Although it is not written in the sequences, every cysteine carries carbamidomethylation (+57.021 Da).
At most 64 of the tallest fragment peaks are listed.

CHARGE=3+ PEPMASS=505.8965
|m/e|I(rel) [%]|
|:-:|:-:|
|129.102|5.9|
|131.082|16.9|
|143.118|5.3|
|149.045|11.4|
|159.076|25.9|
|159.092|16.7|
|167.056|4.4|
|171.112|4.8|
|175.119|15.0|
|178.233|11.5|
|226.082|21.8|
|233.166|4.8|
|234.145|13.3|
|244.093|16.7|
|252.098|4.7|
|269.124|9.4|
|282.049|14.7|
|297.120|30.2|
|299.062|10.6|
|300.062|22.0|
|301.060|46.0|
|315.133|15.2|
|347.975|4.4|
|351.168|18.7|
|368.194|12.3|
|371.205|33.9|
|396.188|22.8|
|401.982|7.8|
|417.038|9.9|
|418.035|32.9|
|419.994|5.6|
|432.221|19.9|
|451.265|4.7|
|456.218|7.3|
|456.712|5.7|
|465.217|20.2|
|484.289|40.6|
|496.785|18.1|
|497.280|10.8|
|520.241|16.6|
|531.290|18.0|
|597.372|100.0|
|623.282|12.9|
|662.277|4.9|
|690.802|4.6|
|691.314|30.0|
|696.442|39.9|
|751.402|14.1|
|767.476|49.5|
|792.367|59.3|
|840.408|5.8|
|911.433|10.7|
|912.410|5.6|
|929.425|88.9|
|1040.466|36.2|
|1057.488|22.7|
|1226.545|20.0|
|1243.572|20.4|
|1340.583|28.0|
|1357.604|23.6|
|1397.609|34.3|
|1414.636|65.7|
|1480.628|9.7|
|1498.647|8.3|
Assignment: TGNWQHTCVQER
Match confidence: very high, 99%
Not ruled out: none
PTMs: only the fixed ones
Chemical formula: C62H94N22O21S
Share of listed intensity explained: 45%
Bond coverage: 10 of 11
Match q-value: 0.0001
Protein match: Protein purity of essence (LOC113494523, A0A7E5VK81)
Protein positions: 3337-3348
Measured neutral mass: 1514.668 Da
Peak assignments: 131.082 is a2+ | 159.076 is b2+ | 159.092 is imm W | 175.119 is y1+ | 432.221 is y3+ | 456.218 is y7-H2O++ | 465.217 is y7++ | 520.241 is y8-H2O++ | 531.290 is y4+ | 662.277 is b11-H2O++ | 691.314 is y5+ | 792.367 is y6+ | 912.410 is y7-NH3+ | 929.425 is y7+ | 1040.466 is y8-NH3+ | 1057.488 is y8+ | 1226.545 is y9-NH3+ | 1243.572 is y9+ | 1340.583 is y10-NH3+ | 1357.604 is y10+ | 1397.609 is y11-NH3+ | 1414.636 is y11+

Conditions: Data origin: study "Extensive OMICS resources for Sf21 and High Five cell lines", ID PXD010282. The study covers Spodoptera frugiperda and Trichoplusia ni. The sample: strain: High Five; material: cells; extract: tryptic peptides, high pH reversed-phase prefractionated; method: MaxQuant Andromeda peak list, HCD FTMS. Proteins were subjected to digestion with trypsin. Charge deconvolution was applied to those fragments whose charge was readable.